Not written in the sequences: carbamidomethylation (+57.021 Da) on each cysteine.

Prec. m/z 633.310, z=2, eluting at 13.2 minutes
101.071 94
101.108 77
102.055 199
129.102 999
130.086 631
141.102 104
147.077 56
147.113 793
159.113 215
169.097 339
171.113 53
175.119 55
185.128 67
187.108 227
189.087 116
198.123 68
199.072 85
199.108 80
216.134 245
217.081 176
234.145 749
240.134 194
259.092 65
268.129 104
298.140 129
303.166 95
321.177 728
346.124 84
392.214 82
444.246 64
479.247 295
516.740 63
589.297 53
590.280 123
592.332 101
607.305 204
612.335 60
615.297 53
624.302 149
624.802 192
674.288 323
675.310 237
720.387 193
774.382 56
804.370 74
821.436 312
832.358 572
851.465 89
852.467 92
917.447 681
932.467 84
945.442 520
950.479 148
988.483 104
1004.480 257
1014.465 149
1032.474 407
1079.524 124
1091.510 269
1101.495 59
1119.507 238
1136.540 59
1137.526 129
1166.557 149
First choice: VSEQ[+0.9840]TLQSASSK, high
Mods: deamidation on Q4; Elemental formula: C51H88N14O23; Monoisotopic mass: 1264.6147 Da; Bonds covered: 11 of 11; Protein match: Synaptojanin-1 (SYNJ1, O43426); Precursor neutral mass: 1264.605 Da
Matched peaks:
101.071 94 Q immonium
101.108 77 K immonium
102.055 199 E immonium
129.102 999 y1-H2O
130.086 631 y1-NH3
141.102 104 unassigned
147.077 56 unassigned
147.113 793 y1
159.113 215 a2
169.097 339 b2-H2O
171.113 53 unassigned
175.119 55 unassigned
185.128 67 unassigned
187.108 227 b2
189.087 116 int. SE-CO
198.123 68 unassigned
199.072 85 int. SE-H2O
199.108 80 unassigned
216.134 245 y2-H2O
217.081 176 int. SE
234.145 749 y2
240.134 194 unassigned
259.092 65 int. EQ[+0.9840]
268.129 104 unassigned
298.140 129 b3-H2O
303.166 95 y3-H2O
321.177 728 y3
346.124 84 int. SEQ[+0.9840]
392.214 82 y4
444.246 64 unassigned
479.247 295 y5
516.740 63 unassigned
589.297 53 y6-H2O
590.280 123 y6-NH3
592.332 101 unassigned
607.305 204 y6
612.335 60 unassigned
615.297 53 unassigned
624.302 149 unassigned
624.802 192 parent-NH3^2+
674.288 323 unassigned
675.310 237 unassigned
720.387 193 y7
774.382 56 unassigned
804.370 74 unassigned
821.436 312 y8
832.358 572 unassigned
851.465 89 unassigned
852.467 92 unassigned
917.447 681 unassigned
932.467 84 y9-H2O
945.442 520 unassigned
950.479 148 y9
988.483 104 unassigned
1004.480 257 unassigned
1014.465 149 b10-H2O
1032.474 407 unassigned
1079.524 124 y10
1091.510 269 unassigned
1101.495 59 unassigned
1119.507 238 b11
1136.540 59 unassigned
1137.526 129 unassigned
1166.557 149 y11

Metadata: Sample: Homo sapiens. Sample details: run type: fraction series; material: post-mortem brain tissue; clinical group: dementia; fraction: ERLIC fraction 07. The digest was prepared with trypsin. Fragmented using HCD.